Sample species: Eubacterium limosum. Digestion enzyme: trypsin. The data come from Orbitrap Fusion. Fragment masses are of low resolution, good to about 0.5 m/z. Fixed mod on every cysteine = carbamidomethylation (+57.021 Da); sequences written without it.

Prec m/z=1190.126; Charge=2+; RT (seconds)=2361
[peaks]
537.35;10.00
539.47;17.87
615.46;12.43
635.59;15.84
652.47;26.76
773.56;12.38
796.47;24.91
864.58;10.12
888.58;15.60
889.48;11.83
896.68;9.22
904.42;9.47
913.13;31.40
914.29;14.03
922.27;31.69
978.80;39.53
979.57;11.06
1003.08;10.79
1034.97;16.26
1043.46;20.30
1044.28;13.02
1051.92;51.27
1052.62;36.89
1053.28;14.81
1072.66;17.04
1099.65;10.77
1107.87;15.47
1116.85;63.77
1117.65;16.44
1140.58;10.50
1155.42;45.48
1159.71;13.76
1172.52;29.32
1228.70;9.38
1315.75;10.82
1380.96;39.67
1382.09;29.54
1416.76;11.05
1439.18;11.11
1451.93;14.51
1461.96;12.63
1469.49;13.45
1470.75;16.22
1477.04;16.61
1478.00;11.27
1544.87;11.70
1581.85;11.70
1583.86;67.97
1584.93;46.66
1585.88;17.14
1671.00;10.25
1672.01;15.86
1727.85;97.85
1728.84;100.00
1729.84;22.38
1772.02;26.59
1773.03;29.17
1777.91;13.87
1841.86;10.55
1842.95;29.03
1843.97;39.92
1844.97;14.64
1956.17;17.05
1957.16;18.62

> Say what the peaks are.
y4 537.35, y7 796.47, y9 1072.66, y10 1228.70, y15 1727.85, b5 539.47, b6 652.47, b8 864.58, b13 1470.75, b14 1583.86, b15 1671.00, b16 1772.02, b17 1842.95, b17²⁺ 922.27, b18 1956.17, b18²⁺ 978.80, b20²⁺ 1116.85, b6-NH3 635.59, b14+i 1584.93, y15+i 1728.84, b16+i 1773.03, b17+i 1843.97, b18+i 1957.16

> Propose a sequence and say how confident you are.
NIVVLLPDTGERYLSTALFEE, near certain, 99%

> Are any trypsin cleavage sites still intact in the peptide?
n = 1; after R12.

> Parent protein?
Cysteine synthase (B2M23_08270, A0AAC9QTX2), residues 290 to 310; the same sequence is also encoded elsewhere (other genes: 2).

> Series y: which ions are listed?
y4, y7, y9, y10 and y15.

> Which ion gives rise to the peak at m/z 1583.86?
m/z 1583.86 = b14; the first 14 residues (NIVVLLPDTGERYL), charge 1+.